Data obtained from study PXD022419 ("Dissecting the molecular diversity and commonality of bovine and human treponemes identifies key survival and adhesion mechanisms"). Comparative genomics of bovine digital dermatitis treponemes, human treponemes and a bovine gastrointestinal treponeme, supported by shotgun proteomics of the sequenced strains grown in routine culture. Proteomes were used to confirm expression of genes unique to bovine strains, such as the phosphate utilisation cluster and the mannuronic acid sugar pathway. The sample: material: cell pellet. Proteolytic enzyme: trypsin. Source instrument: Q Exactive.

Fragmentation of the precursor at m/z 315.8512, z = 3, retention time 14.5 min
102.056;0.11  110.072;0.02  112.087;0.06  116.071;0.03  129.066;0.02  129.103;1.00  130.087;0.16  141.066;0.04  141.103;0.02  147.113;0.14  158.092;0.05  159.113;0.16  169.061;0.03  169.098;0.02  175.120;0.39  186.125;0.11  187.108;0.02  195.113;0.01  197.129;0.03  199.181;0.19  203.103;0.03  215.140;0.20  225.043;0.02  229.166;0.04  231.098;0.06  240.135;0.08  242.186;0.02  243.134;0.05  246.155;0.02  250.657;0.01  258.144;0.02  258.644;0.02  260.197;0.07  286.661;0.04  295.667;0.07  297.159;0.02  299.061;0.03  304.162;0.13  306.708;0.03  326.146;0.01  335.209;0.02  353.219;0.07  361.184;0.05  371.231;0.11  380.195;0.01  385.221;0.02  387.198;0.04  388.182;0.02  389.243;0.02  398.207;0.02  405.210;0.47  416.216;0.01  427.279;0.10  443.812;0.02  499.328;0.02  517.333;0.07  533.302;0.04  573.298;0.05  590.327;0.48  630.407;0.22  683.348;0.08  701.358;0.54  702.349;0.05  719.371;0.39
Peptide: IIEGKTER 99%
Elemental formula: C40H72N12O14; Calculated monoisotopic mass: 944.5291 Da; Share of listed intensity explained: 56%; Bonds covered: 6 of 7; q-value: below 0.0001; Observed mass: 944.532 Da; Residues the ladder does not order: none
Fragment annotation: y1 at 175.12, y2 at 304.16, y3 at 405.21, y4 at 533.30, y5 at 590.33, y5++ at 295.67, y6 at 719.37, y1-NH3 at 158.09, y3-H2O at 387.20, y3-NH3 at 388.18, y4-NH3++ at 258.64, y5-NH3 at 573.30, y5-H2O++ at 286.66, y6-H2O at 701.36, y6-NH3 at 702.35, a2 at 199.18, GK internal at 186.13, TE-CO internal at 203.10, IE-CO internal at 215.14, TE internal at 231.10, IE internal at 243.13, EGKT internal at 416.22, imm E at 102.06, imm R-NH3 at 112.09